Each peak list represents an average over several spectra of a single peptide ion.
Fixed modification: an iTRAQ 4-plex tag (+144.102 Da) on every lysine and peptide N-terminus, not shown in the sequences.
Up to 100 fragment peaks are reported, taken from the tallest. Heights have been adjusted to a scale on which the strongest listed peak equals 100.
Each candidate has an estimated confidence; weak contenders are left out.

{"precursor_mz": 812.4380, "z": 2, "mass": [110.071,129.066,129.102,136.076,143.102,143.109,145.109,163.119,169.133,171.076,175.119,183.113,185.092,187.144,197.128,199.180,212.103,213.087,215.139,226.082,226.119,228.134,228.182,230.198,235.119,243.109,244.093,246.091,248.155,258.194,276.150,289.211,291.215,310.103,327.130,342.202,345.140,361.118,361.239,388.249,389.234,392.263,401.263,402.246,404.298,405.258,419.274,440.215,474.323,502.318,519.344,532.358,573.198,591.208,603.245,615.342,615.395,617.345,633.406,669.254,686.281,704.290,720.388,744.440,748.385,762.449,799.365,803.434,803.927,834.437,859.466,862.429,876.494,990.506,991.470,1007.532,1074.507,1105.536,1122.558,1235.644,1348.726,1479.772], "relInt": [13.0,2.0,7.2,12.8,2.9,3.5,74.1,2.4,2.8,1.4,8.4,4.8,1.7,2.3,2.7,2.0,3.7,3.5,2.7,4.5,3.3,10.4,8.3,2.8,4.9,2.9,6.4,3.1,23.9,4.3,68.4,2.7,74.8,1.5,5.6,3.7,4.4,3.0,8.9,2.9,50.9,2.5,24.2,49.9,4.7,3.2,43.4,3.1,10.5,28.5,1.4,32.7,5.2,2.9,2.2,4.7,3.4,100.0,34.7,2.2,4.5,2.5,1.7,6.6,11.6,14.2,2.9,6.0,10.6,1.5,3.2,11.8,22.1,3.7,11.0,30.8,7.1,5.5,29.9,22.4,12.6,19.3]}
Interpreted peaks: 291.215 (y1 +K); 419.274 (y2 +Q); 532.358 (y3 +I); 633.406 (y4 +T); 762.449 (y5 +E); 876.494 (y6 +N); 1007.532 (y7 +M); 1122.558 (y8 +D); 1235.644 (y9 +L); 1348.726 (y10 +I); 276.150 (b1 +M); 389.234 (b2 +I); 502.318 (b3 +L); 617.345 (b4 +D); 748.385 (b5 +M); 862.429 (b6 +N); 991.470 (b7 +E); 401.263 (y2-H2O); 402.246 (y2-NH3); 615.395 (y4-H2O); 744.440 (y5-H2O); 859.466 (y6-NH3); 990.506 (y7-NH3); 1105.536 (y8-NH3); 1074.507 (b8-H2O); 248.155 (a1); 361.239 (a2); 474.323 (a3); 720.388 (a5); 834.437 (a6); 803.434 (parent-H2O²⁺); 803.927 (parent-NH3²⁺); 187.144 (TI-CO internal); 197.128 (TI-H2O internal); 215.139 (TI internal); 226.082 (NE-H2O internal); 244.093 (NE internal); 246.091 (MN internal); 327.130 (NET-H2O internal); 342.202 (ILD internal); 345.140 (NET internal); 361.118 (DMN internal); 145.109 (intact tag)
First choice: MILDMNETIQK
P(correct): 99%
Formula: C64[13C]6H122N16[15N]2O21S2
Matched intensity: 83%
Bond coverage: 10 of 10
Order taken from the database: none

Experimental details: Species sampled: Plasmodium falciparum. Precursor fragmentation: HCD.